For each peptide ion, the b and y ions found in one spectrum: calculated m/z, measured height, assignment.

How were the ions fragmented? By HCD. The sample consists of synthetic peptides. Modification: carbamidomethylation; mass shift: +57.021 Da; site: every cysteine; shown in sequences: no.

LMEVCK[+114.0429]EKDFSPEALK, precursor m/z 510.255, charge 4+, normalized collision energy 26
    '906.457': 60 <y8>
    '897.441': 70 <y14++>
    '889.908': 20 <b14++>
    '854.389': 10 <b13++>
    '832.919': 240 <y13++>
    '791.430': 100 <y7>
    '783.385': 270 <y12++>
    '741.342': 70 <b11++>
    '703.370': 70 <y11++>
    '697.826': 20 <b10++>
    '644.361': 210 <y6>
    '642.310': 490 <y15+++>
    '633.273': 20 <b5>
    '624.292': 40 <b9++>
    '598.629': 150 <y14+++>
    '557.329': 999 <y5>
    '555.615': 70 <y13+++>
    '522.592': 30 <y12+++>
    '494.564': 90 <b11+++>
    '460.277': 100 <y4>
    '396.219': 30 <y7++>
    '374.174': 100 <b3>
    '331.234': 110 <y3>
    '322.684': 60 <y6++>
    '279.168': 509 <y5++>
    '260.197': 40 <y2>
    '245.132': 230 <b2>
    '147.113': 60 <y1>

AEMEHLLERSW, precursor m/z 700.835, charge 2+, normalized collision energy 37
    '1200.583': 180 <y9>
    '1069.542': 280 <y8>
    '953.440': 20 <b8>
    '940.500': 599 <y7>
    '824.397': 40 <b7>
    '803.441': 999 <y6>
    '711.313': 100 <b6>
    '690.357': 919 <y5>
    '665.316': 30 <y10++>
    '600.795': 40 <y9++>
    '598.229': 200 <b5>
    '577.273': 290 <y4>
    '555.274': 30 <b9++>
    '535.275': 40 <y8++>
    '470.754': 280 <y7++>
    '461.170': 30 <b4>
    '448.230': 230 <y3>
    '356.160': 20 <b6++>
    '332.127': 100 <b3>
    '292.129': 80 <y2>
    '205.097': 140 <y1>
    '201.087': 609 <b2>

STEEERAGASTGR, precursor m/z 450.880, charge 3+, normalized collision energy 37
    '632.300': 210 <y12++>
    '619.316': 340 <y7>
    '581.776': 999 <y11++>
    '548.279': 300 <y6>
    '517.255': 689 <y10++>
    '491.257': 100 <y5>
    '452.733': 619 <y9++>
    '420.220': 230 <y4>
    '388.212': 280 <y8++>
    '333.188': 70 <y3>
    '318.130': 70 <b3>
    '232.140': 90 <y2>
    '189.087': 210 <b2>
    '175.119': 669 <y1>

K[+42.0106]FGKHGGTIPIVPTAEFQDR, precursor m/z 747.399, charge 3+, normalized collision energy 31
    '1277.736': 90 <b12>
    '1272.658': 170 <y11>
    '1178.668': 70 <b11>
    '1175.605': 40 <y10>
    '1062.521': 130 <y9>
    '968.531': 210 <b9>
    '963.453': 999 <y8>
    '866.400': 130 <y7>
    '855.447': 80 <b8>
    '765.353': 120 <y6>
    '694.315': 80 <y5>
    '639.372': 20 <b12++>
    '589.838': 70 <b11++>
    '565.273': 60 <y4>
    '533.296': 170 <b10++>
    '484.769': 100 <b9++>
    '482.230': 230 <y8++>
    '428.227': 50 <b8++>
    '375.203': 10 <b3>
    '318.181': 50 <b2>
    '175.119': 90 <y1>

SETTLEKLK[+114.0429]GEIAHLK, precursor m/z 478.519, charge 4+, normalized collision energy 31
    '1122.663': 60 <y9>
    '1009.579': 60 <y8>
    '912.515': 20 <y15++>
    '797.470': 220 <y13++>
    '767.441': 320 <y7>
    '746.946': 999 <y12++>
    '710.420': 50 <y6>
    '690.404': 679 <y11++>
    '625.883': 280 <y10++>
    '581.377': 150 <y5>
    '565.665': 80 <y14+++>
    '561.835': 90 <y9++>
    '531.982': 60 <y13+++>
    '505.293': 90 <y8++>
    '498.300': 110 <y12+++>
    '468.293': 210 <y4>
    '460.605': 50 <y11+++>
    '397.256': 120 <y3>
    '384.224': 40 <y7++>
    '318.130': 70 <b3>
    '291.192': 30 <y5++>
    '260.197': 120 <y2>
    '217.082': 649 <b2>
    '199.132': 20 <y3++>
    '147.113': 100 <y1>

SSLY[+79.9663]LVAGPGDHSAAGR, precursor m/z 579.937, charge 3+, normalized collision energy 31
    '1094.534': 40 <y12>
    '995.465': 250 <y11>
    '924.428': 270 <y10>
    '867.407': 140 <y9>
    '782.369': 80 <y15++>
    '770.354': 70 <y8>
    '743.338': 30 <b6>
    '725.827': 300 <y14++>
    '713.333': 50 <y7>
    '644.269': 60 <b5>
    '604.313': 300 <y13++>
    '598.306': 140 <y6>
    '547.771': 450 <y12++>
    '531.185': 190 <b4>
    '498.236': 999 <y11++>
    '462.718': 919 <y10++>
    '461.247': 140 <y5>
    '434.207': 400 <y9++>
    '385.681': 30 <y8++>
    '374.215': 40 <y4>
    '357.170': 20 <y7++>
    '303.178': 40 <y3>
    '299.656': 60 <y6++>
    '288.155': 50 <b3>
    '232.140': 20 <y2>
    '175.119': 40 <y1>
    '175.071': 80 <b2>